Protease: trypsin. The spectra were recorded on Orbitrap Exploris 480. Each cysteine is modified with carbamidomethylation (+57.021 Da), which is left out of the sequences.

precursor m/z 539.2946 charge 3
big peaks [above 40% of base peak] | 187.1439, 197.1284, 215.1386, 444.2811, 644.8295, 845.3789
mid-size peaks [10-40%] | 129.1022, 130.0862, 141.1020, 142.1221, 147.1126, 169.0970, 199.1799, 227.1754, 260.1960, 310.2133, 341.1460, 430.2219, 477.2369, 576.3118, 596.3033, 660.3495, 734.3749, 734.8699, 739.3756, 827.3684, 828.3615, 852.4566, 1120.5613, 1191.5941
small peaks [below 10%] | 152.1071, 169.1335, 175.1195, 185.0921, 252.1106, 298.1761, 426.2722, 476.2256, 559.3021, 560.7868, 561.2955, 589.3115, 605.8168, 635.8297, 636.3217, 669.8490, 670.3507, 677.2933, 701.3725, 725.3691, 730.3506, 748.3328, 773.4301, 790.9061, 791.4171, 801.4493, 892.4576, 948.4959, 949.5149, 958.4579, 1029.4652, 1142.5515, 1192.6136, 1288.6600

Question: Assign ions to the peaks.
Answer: 129.1022 -> y1-H2O | 130.0862 -> y1-NH3 | 141.1020 -> int. PA-CO | 147.1126 -> y1 | 169.0970 -> int. PA | 185.0921 -> int. PS | 187.1439 -> a2 | 197.1284 -> b2-H2O | 215.1386 -> b2 | 260.1960 -> y2 | 298.1761 -> int. PSI | 310.2133 -> b3-H2O | 341.1460 -> int. PAGD | 426.2722 -> y4-H2O | 430.2219 -> y12^3 | 444.2811 -> y4 | 559.3021 -> y5 | 560.7868 -> y10^2 | 596.3033 -> y11^2 | 635.8297 -> y12-H2O^2 | 636.3217 -> y12-NH3^2 | 644.8295 -> y12^2 | 701.3725 -> y13^2 | 801.4493 -> y7 | 1120.5613 -> y10 | 1191.5941 -> y11 | 1288.6600 -> y12

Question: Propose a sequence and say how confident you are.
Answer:
#1 LTIPAGDFNKDPSIK - 99%